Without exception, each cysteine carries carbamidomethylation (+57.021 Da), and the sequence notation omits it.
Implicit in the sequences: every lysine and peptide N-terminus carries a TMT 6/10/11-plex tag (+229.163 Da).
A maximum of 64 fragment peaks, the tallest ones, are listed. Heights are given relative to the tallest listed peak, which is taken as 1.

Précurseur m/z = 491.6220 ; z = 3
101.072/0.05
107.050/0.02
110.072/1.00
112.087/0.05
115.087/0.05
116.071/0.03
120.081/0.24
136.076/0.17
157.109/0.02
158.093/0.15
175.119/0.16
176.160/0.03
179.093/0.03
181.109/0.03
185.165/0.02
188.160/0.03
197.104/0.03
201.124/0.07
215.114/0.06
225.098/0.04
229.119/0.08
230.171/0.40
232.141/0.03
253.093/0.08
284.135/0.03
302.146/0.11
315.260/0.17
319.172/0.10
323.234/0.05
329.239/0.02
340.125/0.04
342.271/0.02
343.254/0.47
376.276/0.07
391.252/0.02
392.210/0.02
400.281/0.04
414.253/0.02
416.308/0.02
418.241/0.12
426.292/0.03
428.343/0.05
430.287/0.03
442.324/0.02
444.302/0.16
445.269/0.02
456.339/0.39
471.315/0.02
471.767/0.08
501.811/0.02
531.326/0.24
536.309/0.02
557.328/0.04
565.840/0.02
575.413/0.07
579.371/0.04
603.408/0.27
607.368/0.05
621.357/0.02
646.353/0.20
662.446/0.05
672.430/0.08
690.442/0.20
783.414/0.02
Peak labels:
m/z 175.119: y1 +R
m/z 232.141: y2 +G
m/z 319.172: y3 +S
m/z 418.241: y4 +V
m/z 531.326: y5 +L
m/z 646.353: y6 +D
m/z 783.414: y7 +H
m/z 392.210: y7 2+
m/z 343.254: b1 +L
m/z 456.339: b2 +L
m/z 603.408: b3 +F
m/z 690.442: b4 +S
m/z 414.253: b5 2+ +H
m/z 471.767: b6 2+ +D
m/z 621.357: b9 2+ +LVS
m/z 157.109: y1-H2O
m/z 158.093: y1-NH3
m/z 215.114: y2-NH3
m/z 302.146: y3-NH3
m/z 672.430: b4-H2O
m/z 315.260: a1
m/z 428.343: a2
m/z 575.413: a3
m/z 662.446: a4
m/z 197.104: int(SH-CO)
m/z 201.124: int(DL-CO)
m/z 225.098: int(SH)
m/z 229.119: int(DL)
m/z 253.093: int(HD)
m/z 340.125: int(SHD)
m/z 110.072: immonium H
m/z 112.087: immonium R-NH3
m/z 120.081: immonium F
m/z 230.171: tag ion
Top hit: LLFSHDLVSGR
ID confidence: secure, 99%
Modifications: only the fixed ones
Chemical formula: C64[13C]4H110N17[15N]O18
Monoisotopic mass: 1471.8350 Da
Precursor error: +6.2 ppm
Bond coverage: 10 of 10
Residues the ladder does not order: none

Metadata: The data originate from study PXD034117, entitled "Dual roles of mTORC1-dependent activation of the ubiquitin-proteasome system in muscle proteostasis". Biological source: Mus musculus. Conditions of this sample: material: skeletal muscle. Proteins were digested with trypsin. Spectra were acquired on Q Exactive HF.